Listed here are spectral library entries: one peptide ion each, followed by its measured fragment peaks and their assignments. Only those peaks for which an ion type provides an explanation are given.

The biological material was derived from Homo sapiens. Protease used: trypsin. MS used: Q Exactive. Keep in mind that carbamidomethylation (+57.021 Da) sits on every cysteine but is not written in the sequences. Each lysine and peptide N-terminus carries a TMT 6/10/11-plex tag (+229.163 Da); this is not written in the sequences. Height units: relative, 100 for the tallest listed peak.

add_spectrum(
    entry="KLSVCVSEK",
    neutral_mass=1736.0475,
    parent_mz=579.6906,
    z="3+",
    peak_mz=np.array([230.170, 294.218, 350.761, 376.276, 559.433, 587.428, 592.352, 672.518, 759.551, 787.546, 1018.650, 1046.646]),
    relInt=np.array([100.00, 3.27, 3.22, 17.81, 7.56, 4.06, 7.37, 4.86, 5.53, 10.89, 5.22, 4.77]),
    annotation=["whole tag", "b1++", "b2++", "y1+", "a1+", "b1+", "y3+", "a2+", "a3+", "b3+", "a5+", "b5+"]
)
Reliability: firm